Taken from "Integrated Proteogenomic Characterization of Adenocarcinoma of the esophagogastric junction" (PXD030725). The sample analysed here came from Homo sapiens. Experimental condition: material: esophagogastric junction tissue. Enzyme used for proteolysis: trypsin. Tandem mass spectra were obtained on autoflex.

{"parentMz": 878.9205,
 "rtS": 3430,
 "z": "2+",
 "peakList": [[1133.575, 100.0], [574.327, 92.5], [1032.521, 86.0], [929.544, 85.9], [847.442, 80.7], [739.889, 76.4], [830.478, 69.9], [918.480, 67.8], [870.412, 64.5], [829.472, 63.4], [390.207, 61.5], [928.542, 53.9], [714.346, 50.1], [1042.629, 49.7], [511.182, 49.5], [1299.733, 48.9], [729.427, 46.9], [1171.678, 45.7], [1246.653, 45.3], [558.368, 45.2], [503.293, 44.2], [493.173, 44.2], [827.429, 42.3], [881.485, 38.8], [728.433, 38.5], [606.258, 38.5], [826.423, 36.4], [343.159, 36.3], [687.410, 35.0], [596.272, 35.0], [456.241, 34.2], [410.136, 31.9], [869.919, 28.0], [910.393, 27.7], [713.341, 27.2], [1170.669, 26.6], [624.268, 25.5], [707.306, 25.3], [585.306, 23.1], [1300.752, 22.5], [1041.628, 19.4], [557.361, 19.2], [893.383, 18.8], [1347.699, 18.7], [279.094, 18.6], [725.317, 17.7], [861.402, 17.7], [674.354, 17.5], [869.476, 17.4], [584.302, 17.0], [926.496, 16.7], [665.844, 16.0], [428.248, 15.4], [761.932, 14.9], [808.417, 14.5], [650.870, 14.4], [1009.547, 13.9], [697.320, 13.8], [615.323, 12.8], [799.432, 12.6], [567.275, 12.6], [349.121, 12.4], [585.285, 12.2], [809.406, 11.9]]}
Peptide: YDMTLTNAC(cam)IALSQR
Confidence in the match: firm, 99%
Modified residues: carbamidomethylation on C9; Elemental formula: C73H121N21O25S2; Theoretical neutral mass: 1755.8284 Da; Precursor mass error: -1.1 ppm; Protein: Leukotriene A-4 hydrolase (LTA4H, P09960); Protein positions: 461-475; Peptide ends: one end was not made by the enzyme; Order not fixed by the main ion series: Y1-D2, S13-R15
What each peak is: y3 = 390.207 | y4 = 503.293 | y5 = 574.327 | y6 = 687.410 | y7 = 847.442 | y8 = 918.480 | y9 = 1032.521 | y10 = 1133.575 | y11 = 1246.653 | y12 = 1347.699 | y12^2+ = 674.354 | b2 = 279.094 | b3 = 410.136 | b4 = 511.182 | b5 = 624.268 | b6 = 725.317 | b8 = 910.393 | y11-17^2+ = 615.323 | y12-17^2+ = 665.844 | b4-18 = 493.173 | b5-18 = 606.258 | b6-18 = 707.306 | a5 = 596.272 | a6 = 697.320 | p-18^2+ = 869.919 | p-17^2+ = 870.412